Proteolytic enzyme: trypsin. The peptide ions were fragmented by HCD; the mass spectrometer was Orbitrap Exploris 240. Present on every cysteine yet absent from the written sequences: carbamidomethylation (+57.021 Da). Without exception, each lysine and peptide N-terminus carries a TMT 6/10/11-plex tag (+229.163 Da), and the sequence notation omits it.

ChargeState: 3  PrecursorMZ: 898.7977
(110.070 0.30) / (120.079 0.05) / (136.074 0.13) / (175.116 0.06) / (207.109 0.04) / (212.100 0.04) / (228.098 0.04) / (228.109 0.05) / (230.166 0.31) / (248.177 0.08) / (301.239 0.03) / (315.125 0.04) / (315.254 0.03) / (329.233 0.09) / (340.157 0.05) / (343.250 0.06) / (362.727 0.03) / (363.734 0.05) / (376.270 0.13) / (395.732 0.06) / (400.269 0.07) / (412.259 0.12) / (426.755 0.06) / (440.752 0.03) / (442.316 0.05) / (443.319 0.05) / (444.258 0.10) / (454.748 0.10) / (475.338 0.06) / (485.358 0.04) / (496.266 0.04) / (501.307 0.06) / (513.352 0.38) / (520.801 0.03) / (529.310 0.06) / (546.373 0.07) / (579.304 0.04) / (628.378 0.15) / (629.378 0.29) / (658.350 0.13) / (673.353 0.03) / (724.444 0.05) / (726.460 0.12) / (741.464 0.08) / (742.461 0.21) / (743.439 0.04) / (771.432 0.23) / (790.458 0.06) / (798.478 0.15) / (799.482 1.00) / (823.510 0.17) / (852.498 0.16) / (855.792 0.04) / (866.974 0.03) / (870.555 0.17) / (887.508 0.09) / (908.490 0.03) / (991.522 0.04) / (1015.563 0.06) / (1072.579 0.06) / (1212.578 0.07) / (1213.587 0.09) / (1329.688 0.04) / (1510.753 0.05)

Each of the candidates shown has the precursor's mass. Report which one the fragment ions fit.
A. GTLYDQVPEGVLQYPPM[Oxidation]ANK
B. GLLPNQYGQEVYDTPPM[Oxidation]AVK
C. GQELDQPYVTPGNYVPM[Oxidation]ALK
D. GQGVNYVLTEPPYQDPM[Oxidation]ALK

B fits best. Matching the b and y ions to the spectrum gives 1 for A, 14 for B, 1 for C and 1 for D.

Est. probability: 99%
Identified fragments: 376.270 is y1 +K | 475.338 is y2 +V | 546.373 is y3 +A | 790.458 is y5 +PM[Oxidation] | 395.732 is y5^2+ | 887.508 is y6 +P | 444.258 is y6^2+ | 400.269 is b2 +GL | 513.352 is b3 +L | 724.444 is b5 +PN | 852.498 is b6 +Q | 1015.563 is b7 +Y | 1072.579 is b8 +G | 1329.688 is b10 +QE | 726.460 is y5-64 | 363.734 is y5-64^2+ | 823.510 is y6-64 | 412.259 is y6-64^2+ | 485.358 is a3 | 315.125 is GQE internal | 340.157 is PNQ internal | 136.074 is imm. Y | 230.166 is whole tag